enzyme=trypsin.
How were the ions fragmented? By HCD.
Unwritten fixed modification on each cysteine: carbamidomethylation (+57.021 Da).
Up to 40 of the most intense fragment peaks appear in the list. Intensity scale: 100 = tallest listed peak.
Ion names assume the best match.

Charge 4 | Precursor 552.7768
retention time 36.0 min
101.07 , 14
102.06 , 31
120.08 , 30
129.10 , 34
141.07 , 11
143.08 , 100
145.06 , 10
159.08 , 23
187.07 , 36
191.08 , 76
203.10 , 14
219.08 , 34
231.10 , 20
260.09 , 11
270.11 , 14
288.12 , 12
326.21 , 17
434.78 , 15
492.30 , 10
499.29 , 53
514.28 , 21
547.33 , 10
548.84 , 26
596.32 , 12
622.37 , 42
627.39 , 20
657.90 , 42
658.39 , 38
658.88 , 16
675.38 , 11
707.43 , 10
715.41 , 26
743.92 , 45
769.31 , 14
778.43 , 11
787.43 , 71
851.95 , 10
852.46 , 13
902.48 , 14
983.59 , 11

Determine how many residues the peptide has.
It contains 21 residues.

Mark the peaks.
  102.06 imm(E)
  120.08 imm(F)
  129.10 y1-H2O+
  141.07 internal AS-H2O
  145.06 internal SG
  159.08 internal AS
  187.07 internal GE
  191.08 a2+
  203.10 internal ET-CO
  219.08 b2+
  231.10 internal ET
  260.09 internal SGD
  270.11 internal GET-H2O
  288.12 internal GET
  434.78 y8++
  492.30 y9++
  499.29 y5+
  548.84 y10++
  622.37 y11++
  627.39 y6+
  657.90 y12++
  715.41 y13++
  743.92 y14++
  778.43 y15-H2O++
  787.43 y15++
  851.95 y16++
  852.46 y16++ isotope
  902.48 y17++
  983.59 y9+

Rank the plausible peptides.
- SMGETESGDAFLDLKKPPASK | 99%

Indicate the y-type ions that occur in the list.
y5, y6, y8, y9, y10, y11, y12, y13, y14, y15, y16 and y17.

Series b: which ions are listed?
b2.

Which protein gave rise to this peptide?
Eukaryotic translation initiation factor 4E transporter (EIF4ENIF1, Q9NRA8), residues 5 to 25.

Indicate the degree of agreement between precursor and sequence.
The theoretical value, m/z 552.7768, yields a relative error of 0.0 ppm.